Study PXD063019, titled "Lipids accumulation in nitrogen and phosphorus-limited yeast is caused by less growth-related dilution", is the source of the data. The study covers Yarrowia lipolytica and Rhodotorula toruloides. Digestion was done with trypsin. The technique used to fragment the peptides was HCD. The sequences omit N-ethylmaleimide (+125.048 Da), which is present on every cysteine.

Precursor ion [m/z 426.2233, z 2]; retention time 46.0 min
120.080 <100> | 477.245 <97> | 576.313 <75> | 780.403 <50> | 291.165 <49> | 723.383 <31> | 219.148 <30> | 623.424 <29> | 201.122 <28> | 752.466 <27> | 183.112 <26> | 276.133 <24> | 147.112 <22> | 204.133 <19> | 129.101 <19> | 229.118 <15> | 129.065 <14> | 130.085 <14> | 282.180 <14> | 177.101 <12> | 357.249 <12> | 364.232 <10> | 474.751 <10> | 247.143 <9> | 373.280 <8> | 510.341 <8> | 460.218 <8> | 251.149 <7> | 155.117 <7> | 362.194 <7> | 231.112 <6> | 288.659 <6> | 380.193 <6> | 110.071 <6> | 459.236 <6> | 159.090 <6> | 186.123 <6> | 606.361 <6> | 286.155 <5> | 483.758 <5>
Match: AGFVWSGK
Assignment confidence: high, 99%
Other contenders: none
Modifications: none
Formula: C41H58N10O10
Monoisotopic mass: 850.4337 Da
Neutral mass: 850.432 Da
Stretches of unproven order: none
Fragment ions:
120.080 <100> [immonium F] | 477.245 <97> [y4] | 576.313 <75> [y5] | 780.403 <50> [y7] | 291.165 <49> [y3] | 723.383 <31> [y6] | 219.148 <30> [int. FV-CO] | 623.424 <29> [?] | 201.122 <28> [?] | 752.466 <27> [?] | 183.112 <26> [?] | 276.133 <24> [b3] | 147.112 <22> [y1] | 204.133 <19> [y2] | 129.101 <19> [y1-H2O] | 229.118 <15> [?] | 129.065 <14> [b2] | 130.085 <14> [y1-NH3] | 282.180 <14> [?] | 177.101 <12> [?] | 357.249 <12> [?] | 364.232 <10> [?] | 474.751 <10> [?] | 247.143 <9> [int. FV] | 373.280 <8> [?] | 510.341 <8> [?] | 460.218 <8> [y4-NH3] | 251.149 <7> [?] | 155.117 <7> [?] | 362.194 <7> [y6 2+] | 231.112 <6> [?] | 288.659 <6> [y5 2+] | 380.193 <6> [?] | 110.071 <6> [?] | 459.236 <6> [y4-H2O] | 159.090 <6> [immonium W] | 186.123 <6> [y2-H2O] | 606.361 <6> [?] | 286.155 <5> [int. VW] | 483.758 <5> [?]